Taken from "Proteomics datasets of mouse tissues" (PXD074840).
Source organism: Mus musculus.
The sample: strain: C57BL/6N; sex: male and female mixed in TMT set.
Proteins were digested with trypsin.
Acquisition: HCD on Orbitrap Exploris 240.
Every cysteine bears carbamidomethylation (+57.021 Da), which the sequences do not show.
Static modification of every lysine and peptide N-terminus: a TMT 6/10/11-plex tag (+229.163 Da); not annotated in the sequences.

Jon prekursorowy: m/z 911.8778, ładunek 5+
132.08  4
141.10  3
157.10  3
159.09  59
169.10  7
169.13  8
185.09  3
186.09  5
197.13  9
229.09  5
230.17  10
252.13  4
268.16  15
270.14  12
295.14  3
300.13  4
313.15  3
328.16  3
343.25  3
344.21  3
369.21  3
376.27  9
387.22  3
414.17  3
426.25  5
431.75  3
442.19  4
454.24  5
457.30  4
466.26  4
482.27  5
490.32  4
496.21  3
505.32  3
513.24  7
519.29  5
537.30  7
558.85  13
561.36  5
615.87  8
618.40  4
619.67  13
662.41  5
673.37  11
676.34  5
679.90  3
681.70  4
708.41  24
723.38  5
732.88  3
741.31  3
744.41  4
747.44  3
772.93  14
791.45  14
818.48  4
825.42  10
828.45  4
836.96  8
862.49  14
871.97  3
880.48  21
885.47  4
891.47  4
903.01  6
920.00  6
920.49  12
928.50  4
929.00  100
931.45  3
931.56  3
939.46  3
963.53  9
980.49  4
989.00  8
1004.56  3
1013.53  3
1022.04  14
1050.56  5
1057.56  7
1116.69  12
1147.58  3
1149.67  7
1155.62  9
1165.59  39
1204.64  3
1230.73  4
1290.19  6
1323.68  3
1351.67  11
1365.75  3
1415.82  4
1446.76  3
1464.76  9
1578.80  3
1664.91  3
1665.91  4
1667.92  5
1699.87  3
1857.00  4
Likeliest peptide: LFATEATSDWLNANNVPATPVAWPSQEGQNPSLSSIRK (confident)
Elemental formula: C197[13C]8H318N52[15N]2O63
Cleavages seen: 25 of 37
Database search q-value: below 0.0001
Organism: Mus musculus
Matched peaks: 929.00 y15++, 159.09 immonium W, 1165.59 b9, 708.41 y11++, 880.48 y14++, 268.16 int VPA, 791.45 b5, 772.93 y12++, 862.49 b6, 1022.04 y16++, 619.67 y15+++, 558.85 y8++, 920.49 y15-NH3++, 1116.69 y8, 270.14 int PAT, 1351.67 b10, 230.17 cleaved tag, 963.53 b7, 376.27 y1, 1155.62 y19++, 197.13 int VP, 1464.76 b11, 615.87 y9++, 836.96 y13++, 169.13 int VP-CO, 169.10 int PA, 537.30 int PATPVA, 1057.56 y17++, 920.00 y15-H2O++, 1290.19 y22++, 454.24 int PVAW, 662.41 b4, 229.09 int NN, 1050.56 b8, 561.36 b3, 186.09 int NA, 252.13 int PAT-H2O, 1415.82 y11, 466.26 int PATPV, 681.70 y16+++, 1230.73 y9, 442.19 int PSQE, 1857.00 y15, 490.32 b2, 828.45 y13-NH3++, 300.13 int NAN, 679.90 y10++, 871.97 y14-NH3++, 328.16 int NNV, 1578.80 b12, 369.21 int VPAT, 1013.53 y16-NH3++, 343.25 b1, 414.17 int NANN, 295.14 int PSQ-H2O, 1147.58 b9-H2O, 185.09 int PS, 313.15 int PSQ, 157.10 int PS-CO, 141.10 int PA-CO, 1323.68 a10
Probably co-isolated: NLTDAFLAEIEK (2+, m/z 911.52): 457.30 b2, 505.32 y2, 618.40 y3, 673.37 b4, 744.41 b5, 747.44 y4, 818.48 y5, 891.47 b6, 931.56 y6, 1004.56 b7, 1149.67 y8, 1204.64 b9, 1365.75 y10, 1446.76 b11